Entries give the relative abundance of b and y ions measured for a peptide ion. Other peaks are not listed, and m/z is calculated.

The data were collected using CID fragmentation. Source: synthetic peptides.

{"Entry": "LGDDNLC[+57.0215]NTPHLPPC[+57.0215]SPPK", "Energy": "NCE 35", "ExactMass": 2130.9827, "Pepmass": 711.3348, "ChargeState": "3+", "ms2": [
  {"x": 1504.703, "I": 0.001, "annotation": "y13"},
  {"x": 1350.611, "I": 0.016, "annotation": "b12"},
  {"x": 1344.673, "I": 0.002, "annotation": "y12"},
  {"x": 1237.527, "I": 0.026, "annotation": "b11"},
  {"x": 1230.630, "I": 0.004, "annotation": "y11"},
  {"x": 1129.582, "I": 0.053, "annotation": "y10"},
  {"x": 1100.468, "I": 0.010, "annotation": "b10"},
  {"x": 1032.530, "I": 0.041, "annotation": "y9"},
  {"x": 1009.957, "I": 0.592, "annotation": "y18^2"},
  {"x": 1003.415, "I": 0.043, "annotation": "b9"},
  {"x": 993.446, "I": 0.021, "annotation": "b18^2"},
  {"x": 981.446, "I": 0.384, "annotation": "y17^2"},
  {"x": 944.919, "I": 0.017, "annotation": "b17^2"},
  {"x": 923.932, "I": 0.354, "annotation": "y16^2"},
  {"x": 902.367, "I": 0.040, "annotation": "b8"},
  {"x": 896.393, "I": 0.068, "annotation": "b16^2"},
  {"x": 895.471, "I": 0.108, "annotation": "y8"},
  {"x": 866.419, "I": 0.518, "annotation": "y15^2"},
  {"x": 852.877, "I": 0.027, "annotation": "b15^2"},
  {"x": 809.397, "I": 0.457, "annotation": "y14^2"},
  {"x": 788.324, "I": 0.023, "annotation": "b7"},
  {"x": 782.387, "I": 0.796, "annotation": "y7"},
  {"x": 752.855, "I": 1.000, "annotation": "y13^2"},
  {"x": 724.335, "I": 0.037, "annotation": "b13^2"},
  {"x": 685.334, "I": 0.091, "annotation": "y6"},
  {"x": 675.809, "I": 0.241, "annotation": "b12^2"},
  {"x": 672.840, "I": 0.115, "annotation": "y12^2"},
  {"x": 628.294, "I": 0.096, "annotation": "b6"},
  {"x": 619.267, "I": 0.310, "annotation": "b11^2"},
  {"x": 615.819, "I": 0.148, "annotation": "y11^2"},
  {"x": 588.281, "I": 0.016, "annotation": "y5"},
  {"x": 565.295, "I": 0.176, "annotation": "y10^2"},
  {"x": 516.768, "I": 0.094, "annotation": "y9^2"},
  {"x": 515.210, "I": 0.070, "annotation": "b5"},
  {"x": 448.239, "I": 0.022, "annotation": "y8^2"},
  {"x": 428.250, "I": 0.039, "annotation": "y4"},
  {"x": 401.167, "I": 0.124, "annotation": "b4"},
  {"x": 391.697, "I": 0.089, "annotation": "y7^2"},
  {"x": 343.171, "I": 0.028, "annotation": "y6^2"},
  {"x": 341.218, "I": 0.066, "annotation": "y3"},
  {"x": 294.644, "I": 0.003, "annotation": "y5^2"},
  {"x": 286.140, "I": 0.051, "annotation": "b3"},
  {"x": 244.166, "I": 0.015, "annotation": "y2"}
]}

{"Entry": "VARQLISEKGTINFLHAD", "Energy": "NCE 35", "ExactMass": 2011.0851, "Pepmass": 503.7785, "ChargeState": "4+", "ms2": [
  {"x": 1115.584, "I": 0.001, "annotation": "y10"},
  {"x": 1082.632, "I": 0.003, "annotation": "b10"},
  {"x": 987.489, "I": 0.007, "annotation": "y9"},
  {"x": 921.497, "I": 0.001, "annotation": "y16^2"},
  {"x": 904.513, "I": 0.001, "annotation": "b16^2"},
  {"x": 897.515, "I": 0.015, "annotation": "b8"},
  {"x": 843.446, "I": 0.009, "annotation": "y15^2"},
  {"x": 835.983, "I": 0.010, "annotation": "b15^2"},
  {"x": 779.441, "I": 0.031, "annotation": "b14^2"},
  {"x": 779.417, "I": 0.031, "annotation": "y14^2"},
  {"x": 768.473, "I": 0.004, "annotation": "b7"},
  {"x": 722.875, "I": 0.177, "annotation": "y13^2"},
  {"x": 716.336, "I": 0.132, "annotation": "y6"},
  {"x": 705.907, "I": 0.547, "annotation": "b13^2"},
  {"x": 681.441, "I": 0.108, "annotation": "b6"},
  {"x": 666.333, "I": 1.000, "annotation": "y12^2"},
  {"x": 648.885, "I": 0.314, "annotation": "b12^2"},
  {"x": 638.346, "I": 0.155, "annotation": "y17^3"},
  {"x": 627.023, "I": 0.077, "annotation": "b17^3"},
  {"x": 622.817, "I": 0.060, "annotation": "y11^2"},
  {"x": 614.667, "I": 0.108, "annotation": "y16^3"},
  {"x": 603.344, "I": 0.101, "annotation": "b16^3"},
  {"x": 602.293, "I": 0.218, "annotation": "y5"},
  {"x": 592.343, "I": 0.180, "annotation": "b11^2"},
  {"x": 568.357, "I": 0.195, "annotation": "b5"},
  {"x": 562.633, "I": 0.024, "annotation": "y15^3"},
  {"x": 558.296, "I": 0.026, "annotation": "y10^2"},
  {"x": 513.309, "I": 0.007, "annotation": "b9^2"},
  {"x": 494.248, "I": 0.105, "annotation": "y9^2"},
  {"x": 482.253, "I": 0.088, "annotation": "y13^3"},
  {"x": 470.940, "I": 0.238, "annotation": "b13^3"},
  {"x": 465.738, "I": 0.081, "annotation": "y8^2"},
  {"x": 455.272, "I": 0.219, "annotation": "b4"},
  {"x": 455.225, "I": 0.219, "annotation": "y4"},
  {"x": 449.261, "I": 0.048, "annotation": "b8^2"},
  {"x": 444.558, "I": 0.078, "annotation": "y12^3"},
  {"x": 432.926, "I": 0.067, "annotation": "b12^3"},
  {"x": 415.547, "I": 0.015, "annotation": "y11^3"},
  {"x": 415.214, "I": 0.015, "annotation": "y7^2"},
  {"x": 395.231, "I": 0.014, "annotation": "b11^3"},
  {"x": 384.740, "I": 0.016, "annotation": "b7^2"},
  {"x": 372.533, "I": 0.004, "annotation": "y10^3"},
  {"x": 361.549, "I": 0.008, "annotation": "b10^3"},
  {"x": 358.672, "I": 0.131, "annotation": "y6^2"},
  {"x": 342.542, "I": 0.070, "annotation": "b9^3"},
  {"x": 342.141, "I": 0.070, "annotation": "y3"},
  {"x": 341.224, "I": 0.375, "annotation": "b6^2"},
  {"x": 327.214, "I": 0.692, "annotation": "b3"},
  {"x": 301.650, "I": 0.048, "annotation": "y5^2"},
  {"x": 284.682, "I": 0.098, "annotation": "b5^2"},
  {"x": 228.140, "I": 0.027, "annotation": "b4^2"},
  {"x": 228.116, "I": 0.027, "annotation": "y4^2"},
  {"x": 205.082, "I": 0.008, "annotation": "y2"},
  {"x": 171.113, "I": 0.011, "annotation": "b2"}
]}

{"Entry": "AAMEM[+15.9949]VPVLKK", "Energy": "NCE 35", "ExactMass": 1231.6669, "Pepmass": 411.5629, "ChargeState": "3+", "ms2": [
  {"x": 959.559, "I": 0.001, "annotation": "y8"},
  {"x": 958.474, "I": 0.001, "annotation": "b9"},
  {"x": 845.390, "I": 0.003, "annotation": "b8"},
  {"x": 830.517, "I": 0.002, "annotation": "y7"},
  {"x": 746.321, "I": 0.002, "annotation": "b7"},
  {"x": 683.481, "I": 0.003, "annotation": "y6"},
  {"x": 649.268, "I": 0.032, "annotation": "b6"},
  {"x": 584.413, "I": 0.108, "annotation": "y5"},
  {"x": 581.322, "I": 0.143, "annotation": "y10^2"},
  {"x": 550.200, "I": 0.071, "annotation": "b5"},
  {"x": 545.804, "I": 1.000, "annotation": "y9^2"},
  {"x": 543.788, "I": 0.008, "annotation": "b10^2"},
  {"x": 487.360, "I": 0.011, "annotation": "y4"},
  {"x": 480.283, "I": 0.154, "annotation": "y8^2"},
  {"x": 415.762, "I": 0.003, "annotation": "y7^2"},
  {"x": 403.165, "I": 0.019, "annotation": "b4"},
  {"x": 388.292, "I": 0.069, "annotation": "y3"},
  {"x": 342.244, "I": 0.005, "annotation": "y6^2"},
  {"x": 292.710, "I": 0.137, "annotation": "y5^2"},
  {"x": 275.208, "I": 0.007, "annotation": "y2"},
  {"x": 274.122, "I": 0.007, "annotation": "b3"},
  {"x": 244.184, "I": 0.002, "annotation": "y4^2"},
  {"x": 194.650, "I": 0.001, "annotation": "y3^2"},
  {"x": 147.113, "I": 0.006, "annotation": "y1"},
  {"x": 143.081, "I": 0.074, "annotation": "b2"}
]}

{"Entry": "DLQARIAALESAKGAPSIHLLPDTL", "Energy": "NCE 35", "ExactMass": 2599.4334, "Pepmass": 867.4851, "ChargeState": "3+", "ms2": [
  {"x": 1679.907, "I": 0.001, "annotation": "b17"},
  {"x": 1648.891, "I": 0.001, "annotation": "y16"},
  {"x": 1519.848, "I": 0.002, "annotation": "y15"},
  {"x": 1495.823, "I": 0.001, "annotation": "b15"},
  {"x": 1432.816, "I": 0.001, "annotation": "y14"},
  {"x": 1424.786, "I": 0.001, "annotation": "b14"},
  {"x": 1367.764, "I": 0.012, "annotation": "b13"},
  {"x": 1361.779, "I": 0.007, "annotation": "y13"},
  {"x": 1239.669, "I": 0.068, "annotation": "b12"},
  {"x": 1233.684, "I": 0.070, "annotation": "y12"},
  {"x": 1186.668, "I": 0.003, "annotation": "y23^2"},
  {"x": 1184.653, "I": 0.006, "annotation": "b23^2"},
  {"x": 1176.662, "I": 0.010, "annotation": "y11"},
  {"x": 1168.632, "I": 0.019, "annotation": "b11"},
  {"x": 1122.639, "I": 0.002, "annotation": "y22^2"},
  {"x": 1105.625, "I": 0.076, "annotation": "y10"},
  {"x": 1081.600, "I": 0.068, "annotation": "b10"},
  {"x": 1078.613, "I": 1.000, "annotation": "b21^2"},
  {"x": 1022.071, "I": 0.202, "annotation": "b20^2"},
  {"x": 1009.070, "I": 0.009, "annotation": "y20^2"},
  {"x": 1008.572, "I": 0.018, "annotation": "y9"},
  {"x": 965.529, "I": 0.107, "annotation": "b19^2"},
  {"x": 952.557, "I": 0.055, "annotation": "b9"},
  {"x": 952.528, "I": 0.055, "annotation": "y19^2"},
  {"x": 921.540, "I": 0.006, "annotation": "y8"},
  {"x": 896.999, "I": 0.068, "annotation": "b18^2"},
  {"x": 881.491, "I": 0.003, "annotation": "y17^2"},
  {"x": 840.457, "I": 0.024, "annotation": "b17^2"},
  {"x": 839.473, "I": 0.046, "annotation": "b8"},
  {"x": 808.456, "I": 0.031, "annotation": "y7"},
  {"x": 796.941, "I": 0.004, "annotation": "b16^2"},
  {"x": 768.436, "I": 0.032, "annotation": "b7"},
  {"x": 760.428, "I": 0.024, "annotation": "y15^2"},
  {"x": 748.415, "I": 0.082, "annotation": "b15^2"},
  {"x": 716.912, "I": 0.002, "annotation": "y14^2"},
  {"x": 712.896, "I": 0.021, "annotation": "b14^2"},
  {"x": 697.399, "I": 0.012, "annotation": "b6"},
  {"x": 684.386, "I": 0.003, "annotation": "b13^2"},
  {"x": 671.397, "I": 0.007, "annotation": "y6"},
  {"x": 620.338, "I": 0.004, "annotation": "b12^2"},
  {"x": 617.346, "I": 0.003, "annotation": "y12^2"},
  {"x": 588.835, "I": 0.001, "annotation": "y11^2"},
  {"x": 584.820, "I": 0.009, "annotation": "b11^2"},
  {"x": 584.315, "I": 0.009, "annotation": "b5"},
  {"x": 558.313, "I": 0.043, "annotation": "y5"},
  {"x": 553.316, "I": 0.001, "annotation": "y10^2"},
  {"x": 541.304, "I": 0.008, "annotation": "b10^2"},
  {"x": 476.782, "I": 0.008, "annotation": "b9^2"},
  {"x": 461.274, "I": 0.001, "annotation": "y8^2"},
  {"x": 445.229, "I": 0.141, "annotation": "y4"},
  {"x": 428.214, "I": 0.010, "annotation": "b4"},
  {"x": 420.240, "I": 0.003, "annotation": "b8^2"},
  {"x": 384.722, "I": 0.001, "annotation": "b7^2"},
  {"x": 357.177, "I": 0.001, "annotation": "b3"},
  {"x": 348.177, "I": 0.003, "annotation": "y3"}
]}

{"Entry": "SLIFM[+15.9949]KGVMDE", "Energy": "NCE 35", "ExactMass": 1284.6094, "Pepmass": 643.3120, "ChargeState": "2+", "ms2": [
  {"x": 1138.563, "I": 0.094, "annotation": "b10"},
  {"x": 1085.501, "I": 0.257, "annotation": "y9"},
  {"x": 1023.537, "I": 1.000, "annotation": "b9"},
  {"x": 972.417, "I": 0.749, "annotation": "y8"},
  {"x": 892.496, "I": 0.807, "annotation": "b8"},
  {"x": 825.348, "I": 0.294, "annotation": "y7"},
  {"x": 793.428, "I": 0.059, "annotation": "b7"},
  {"x": 736.406, "I": 0.089, "annotation": "b6"},
  {"x": 678.313, "I": 0.158, "annotation": "y6"},
  {"x": 608.311, "I": 0.125, "annotation": "b5"},
  {"x": 599.796, "I": 0.015, "annotation": "y10^2"},
  {"x": 569.785, "I": 0.631, "annotation": "b10^2"},
  {"x": 550.218, "I": 0.099, "annotation": "y5"},
  {"x": 543.254, "I": 0.770, "annotation": "y9^2"},
  {"x": 512.272, "I": 0.302, "annotation": "b9^2"},
  {"x": 493.196, "I": 0.042, "annotation": "y4"},
  {"x": 486.712, "I": 0.058, "annotation": "y8^2"},
  {"x": 461.276, "I": 0.046, "annotation": "b4"},
  {"x": 446.752, "I": 0.018, "annotation": "b8^2"},
  {"x": 413.178, "I": 0.016, "annotation": "y7^2"},
  {"x": 397.217, "I": 0.018, "annotation": "b7^2"},
  {"x": 394.128, "I": 0.348, "annotation": "y3"},
  {"x": 339.660, "I": 0.028, "annotation": "y6^2"},
  {"x": 314.207, "I": 0.185, "annotation": "b3"},
  {"x": 263.087, "I": 0.568, "annotation": "y2"},
  {"x": 201.123, "I": 0.126, "annotation": "b2"}
]}

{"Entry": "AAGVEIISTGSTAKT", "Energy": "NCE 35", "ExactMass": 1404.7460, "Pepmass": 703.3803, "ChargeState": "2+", "ms2": [
  {"x": 1334.716, "I": 0.001, "annotation": "y14"},
  {"x": 1286.695, "I": 0.008, "annotation": "b14"},
  {"x": 1263.679, "I": 0.043, "annotation": "y13"},
  {"x": 1206.658, "I": 0.014, "annotation": "y12"},
  {"x": 1158.600, "I": 0.332, "annotation": "b13"},
  {"x": 1107.589, "I": 0.532, "annotation": "y11"},
  {"x": 1087.563, "I": 0.109, "annotation": "b12"},
  {"x": 986.515, "I": 0.091, "annotation": "b11"},
  {"x": 978.547, "I": 0.350, "annotation": "y10"},
  {"x": 899.483, "I": 0.088, "annotation": "b10"},
  {"x": 865.463, "I": 0.657, "annotation": "y9"},
  {"x": 842.462, "I": 0.251, "annotation": "b9"},
  {"x": 752.378, "I": 1.000, "annotation": "y8"},
  {"x": 741.414, "I": 0.390, "annotation": "b8"},
  {"x": 665.346, "I": 0.845, "annotation": "y7"},
  {"x": 654.382, "I": 0.586, "annotation": "b7"},
  {"x": 643.851, "I": 0.234, "annotation": "b14^2"},
  {"x": 632.343, "I": 0.069, "annotation": "y13^2"},
  {"x": 603.832, "I": 0.052, "annotation": "y12^2"},
  {"x": 564.299, "I": 0.329, "annotation": "y6"},
  {"x": 554.298, "I": 0.027, "annotation": "y11^2"},
  {"x": 541.298, "I": 0.422, "annotation": "b6"},
  {"x": 507.277, "I": 0.116, "annotation": "y5"},
  {"x": 433.235, "I": 0.005, "annotation": "y9^2"},
  {"x": 428.214, "I": 0.149, "annotation": "b5"},
  {"x": 420.245, "I": 0.068, "annotation": "y4"},
  {"x": 333.177, "I": 0.002, "annotation": "y7^2"},
  {"x": 319.198, "I": 0.032, "annotation": "y3"},
  {"x": 299.171, "I": 0.104, "annotation": "b4"},
  {"x": 248.160, "I": 0.067, "annotation": "y2"},
  {"x": 200.103, "I": 0.010, "annotation": "b3"}
]}

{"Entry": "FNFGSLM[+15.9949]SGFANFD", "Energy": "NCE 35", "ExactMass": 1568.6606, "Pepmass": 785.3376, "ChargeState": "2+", "ms2": [
  {"x": 1436.630, "I": 0.003, "annotation": "b13"},
  {"x": 1308.557, "I": 0.041, "annotation": "y12"},
  {"x": 1289.562, "I": 0.271, "annotation": "b12"},
  {"x": 1175.519, "I": 0.230, "annotation": "b11"},
  {"x": 1161.488, "I": 0.144, "annotation": "y11"},
  {"x": 1104.482, "I": 0.314, "annotation": "b10"},
  {"x": 1104.467, "I": 0.314, "annotation": "y10"},
  {"x": 1017.435, "I": 0.116, "annotation": "y9"},
  {"x": 957.413, "I": 0.048, "annotation": "b9"},
  {"x": 904.351, "I": 0.243, "annotation": "y8"},
  {"x": 900.392, "I": 0.061, "annotation": "b8"},
  {"x": 813.360, "I": 0.153, "annotation": "b7"},
  {"x": 757.315, "I": 1.000, "annotation": "y7"},
  {"x": 670.283, "I": 0.104, "annotation": "y6"},
  {"x": 666.325, "I": 0.163, "annotation": "b6"},
  {"x": 613.262, "I": 0.212, "annotation": "y5"},
  {"x": 553.241, "I": 0.147, "annotation": "b5"},
  {"x": 466.208, "I": 0.142, "annotation": "b4"},
  {"x": 466.193, "I": 0.142, "annotation": "y4"},
  {"x": 409.187, "I": 0.055, "annotation": "b3"},
  {"x": 395.156, "I": 0.096, "annotation": "y3"},
  {"x": 281.113, "I": 0.134, "annotation": "y2"},
  {"x": 262.119, "I": 0.226, "annotation": "b2"}
]}

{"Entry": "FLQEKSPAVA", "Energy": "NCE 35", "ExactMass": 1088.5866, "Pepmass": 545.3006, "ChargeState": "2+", "ms2": [
  {"x": 1000.546, "I": 0.010, "annotation": "b9"},
  {"x": 942.525, "I": 0.002, "annotation": "y9"},
  {"x": 901.478, "I": 0.173, "annotation": "b8"},
  {"x": 830.441, "I": 0.036, "annotation": "b7"},
  {"x": 829.441, "I": 0.113, "annotation": "y8"},
  {"x": 733.388, "I": 0.063, "annotation": "b6"},
  {"x": 701.383, "I": 0.112, "annotation": "y7"},
  {"x": 646.356, "I": 0.044, "annotation": "b5"},
  {"x": 572.340, "I": 0.038, "annotation": "y6"},
  {"x": 518.261, "I": 0.049, "annotation": "b4"},
  {"x": 500.777, "I": 1.000, "annotation": "b9^2"},
  {"x": 471.766, "I": 0.014, "annotation": "y9^2"},
  {"x": 451.243, "I": 0.067, "annotation": "b8^2"},
  {"x": 444.245, "I": 0.034, "annotation": "y5"},
  {"x": 415.724, "I": 0.028, "annotation": "b7^2"},
  {"x": 415.224, "I": 0.160, "annotation": "y8^2"},
  {"x": 389.218, "I": 0.055, "annotation": "b3"},
  {"x": 367.198, "I": 0.001, "annotation": "b6^2"},
  {"x": 357.213, "I": 0.043, "annotation": "y4"},
  {"x": 351.195, "I": 0.002, "annotation": "y7^2"},
  {"x": 261.160, "I": 0.058, "annotation": "b2"},
  {"x": 260.160, "I": 0.001, "annotation": "y3"},
  {"x": 189.123, "I": 0.034, "annotation": "y2"}
]}

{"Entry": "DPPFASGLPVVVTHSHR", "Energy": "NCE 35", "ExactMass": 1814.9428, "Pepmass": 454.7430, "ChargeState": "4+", "ms2": [
  {"x": 981.504, "I": 0.001, "annotation": "b10"},
  {"x": 882.436, "I": 0.001, "annotation": "b9"},
  {"x": 835.453, "I": 0.001, "annotation": "y7"},
  {"x": 821.423, "I": 0.001, "annotation": "b16^2"},
  {"x": 785.383, "I": 0.172, "annotation": "b8"},
  {"x": 736.385, "I": 0.001, "annotation": "y6"},
  {"x": 709.377, "I": 0.001, "annotation": "b14^2"},
  {"x": 672.299, "I": 0.243, "annotation": "b7"},
  {"x": 644.860, "I": 0.012, "annotation": "y12^2"},
  {"x": 637.316, "I": 0.002, "annotation": "y5"},
  {"x": 615.277, "I": 0.006, "annotation": "b6"},
  {"x": 601.344, "I": 0.021, "annotation": "y11^2"},
  {"x": 572.833, "I": 0.013, "annotation": "y10^2"},
  {"x": 547.951, "I": 0.001, "annotation": "b16^3"},
  {"x": 536.269, "I": 0.038, "annotation": "y4"},
  {"x": 535.295, "I": 0.109, "annotation": "y15^3"},
  {"x": 528.245, "I": 0.009, "annotation": "b5"},
  {"x": 516.291, "I": 1.000, "annotation": "y9^2"},
  {"x": 502.944, "I": 0.003, "annotation": "y14^3"},
  {"x": 467.764, "I": 0.043, "annotation": "y8^2"},
  {"x": 430.242, "I": 0.020, "annotation": "y12^3"},
  {"x": 418.230, "I": 0.037, "annotation": "y7^2"},
  {"x": 399.210, "I": 0.001, "annotation": "y3"},
  {"x": 382.224, "I": 0.010, "annotation": "y10^3"},
  {"x": 368.696, "I": 0.009, "annotation": "y6^2"},
  {"x": 344.530, "I": 0.889, "annotation": "y9^3"},
  {"x": 319.162, "I": 0.002, "annotation": "y5^2"},
  {"x": 312.179, "I": 0.001, "annotation": "y8^3"},
  {"x": 312.178, "I": 0.001, "annotation": "y2"},
  {"x": 310.140, "I": 0.001, "annotation": "b3"},
  {"x": 279.156, "I": 0.002, "annotation": "y7^3"},
  {"x": 268.638, "I": 0.001, "annotation": "y4^2"},
  {"x": 213.110, "I": 0.011, "annotation": "y5^3"},
  {"x": 213.087, "I": 0.011, "annotation": "b2"},
  {"x": 200.109, "I": 0.001, "annotation": "y3^2"},
  {"x": 175.119, "I": 0.001, "annotation": "y1"}
]}

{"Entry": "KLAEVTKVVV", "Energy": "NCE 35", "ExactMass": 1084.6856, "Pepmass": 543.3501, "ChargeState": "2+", "ms2": [
  {"x": 968.614, "I": 0.019, "annotation": "b9"},
  {"x": 957.598, "I": 0.127, "annotation": "y9"},
  {"x": 869.545, "I": 0.275, "annotation": "b8"},
  {"x": 844.514, "I": 0.164, "annotation": "y8"},
  {"x": 773.477, "I": 0.048, "annotation": "y7"},
  {"x": 770.477, "I": 0.170, "annotation": "b7"},
  {"x": 644.434, "I": 0.076, "annotation": "y6"},
  {"x": 642.382, "I": 0.116, "annotation": "b6"},
  {"x": 484.811, "I": 1.000, "annotation": "b9^2"},
  {"x": 479.303, "I": 0.004, "annotation": "y9^2"},
  {"x": 444.318, "I": 0.035, "annotation": "y4"},
  {"x": 442.266, "I": 0.086, "annotation": "b4"},
  {"x": 435.276, "I": 0.208, "annotation": "b8^2"},
  {"x": 387.242, "I": 0.001, "annotation": "y7^2"},
  {"x": 385.742, "I": 0.016, "annotation": "b7^2"},
  {"x": 321.695, "I": 0.002, "annotation": "b6^2"},
  {"x": 316.223, "I": 0.009, "annotation": "y3"},
  {"x": 313.223, "I": 0.031, "annotation": "b3"},
  {"x": 273.186, "I": 0.001, "annotation": "y5^2"},
  {"x": 271.171, "I": 0.002, "annotation": "b5^2"},
  {"x": 242.186, "I": 0.041, "annotation": "b2"},
  {"x": 217.155, "I": 0.129, "annotation": "y2"}
]}

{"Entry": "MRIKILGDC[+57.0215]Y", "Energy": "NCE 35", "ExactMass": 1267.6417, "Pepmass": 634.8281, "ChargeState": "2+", "ms2": [
  {"x": 1137.609, "I": 0.017, "annotation": "y9"},
  {"x": 1087.575, "I": 0.023, "annotation": "b9"},
  {"x": 981.507, "I": 0.150, "annotation": "y8"},
  {"x": 927.544, "I": 1.000, "annotation": "b8"},
  {"x": 868.423, "I": 0.067, "annotation": "y7"},
  {"x": 812.518, "I": 0.202, "annotation": "b7"},
  {"x": 755.496, "I": 0.935, "annotation": "b6"},
  {"x": 740.328, "I": 0.181, "annotation": "y6"},
  {"x": 642.412, "I": 0.253, "annotation": "b5"},
  {"x": 627.244, "I": 0.338, "annotation": "y5"},
  {"x": 569.308, "I": 0.068, "annotation": "y9^2"},
  {"x": 544.291, "I": 0.413, "annotation": "b9^2"},
  {"x": 529.328, "I": 0.485, "annotation": "b4"},
  {"x": 514.160, "I": 0.122, "annotation": "y4"},
  {"x": 491.257, "I": 0.003, "annotation": "y8^2"},
  {"x": 464.276, "I": 0.328, "annotation": "b8^2"},
  {"x": 457.139, "I": 0.058, "annotation": "y3"},
  {"x": 401.233, "I": 0.108, "annotation": "b3"},
  {"x": 378.252, "I": 0.019, "annotation": "b6^2"},
  {"x": 342.112, "I": 0.663, "annotation": "y2"},
  {"x": 321.710, "I": 0.009, "annotation": "b5^2"},
  {"x": 288.149, "I": 0.204, "annotation": "b2"},
  {"x": 182.081, "I": 0.012, "annotation": "y1"}
]}

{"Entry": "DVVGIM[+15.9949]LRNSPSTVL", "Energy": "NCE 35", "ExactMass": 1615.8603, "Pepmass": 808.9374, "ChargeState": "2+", "ms2": [
  {"x": 1485.773, "I": 0.002, "annotation": "b14"},
  {"x": 1402.772, "I": 0.007, "annotation": "y13"},
  {"x": 1386.705, "I": 0.068, "annotation": "b13"},
  {"x": 1303.704, "I": 0.092, "annotation": "y12"},
  {"x": 1285.657, "I": 0.076, "annotation": "b12"},
  {"x": 1246.682, "I": 0.027, "annotation": "y11"},
  {"x": 1198.625, "I": 0.012, "annotation": "b11"},
  {"x": 1133.598, "I": 0.236, "annotation": "y10"},
  {"x": 1101.572, "I": 1.000, "annotation": "b10"},
  {"x": 1014.540, "I": 0.152, "annotation": "b9"},
  {"x": 986.563, "I": 0.163, "annotation": "y9"},
  {"x": 900.497, "I": 0.232, "annotation": "b8"},
  {"x": 873.479, "I": 0.205, "annotation": "y8"},
  {"x": 751.424, "I": 0.058, "annotation": "y14^2"},
  {"x": 743.390, "I": 0.750, "annotation": "b14^2"},
  {"x": 717.378, "I": 0.120, "annotation": "y7"},
  {"x": 701.890, "I": 0.221, "annotation": "y13^2"},
  {"x": 693.856, "I": 0.427, "annotation": "b13^2"},
  {"x": 652.356, "I": 0.167, "annotation": "y12^2"},
  {"x": 643.332, "I": 0.103, "annotation": "b12^2"},
  {"x": 631.312, "I": 0.077, "annotation": "b6"},
  {"x": 623.845, "I": 0.014, "annotation": "y11^2"},
  {"x": 603.335, "I": 0.098, "annotation": "y6"},
  {"x": 599.816, "I": 0.119, "annotation": "b11^2"},
  {"x": 567.303, "I": 0.028, "annotation": "y10^2"},
  {"x": 551.290, "I": 0.044, "annotation": "b10^2"},
  {"x": 516.303, "I": 0.584, "annotation": "y5"},
  {"x": 493.785, "I": 0.008, "annotation": "y9^2"},
  {"x": 484.277, "I": 0.087, "annotation": "b5"},
  {"x": 437.243, "I": 0.004, "annotation": "y8^2"},
  {"x": 419.250, "I": 0.010, "annotation": "y4"},
  {"x": 371.193, "I": 0.055, "annotation": "b4"},
  {"x": 332.218, "I": 0.010, "annotation": "y3"},
  {"x": 314.171, "I": 0.042, "annotation": "b3"},
  {"x": 231.170, "I": 0.007, "annotation": "y2"}
]}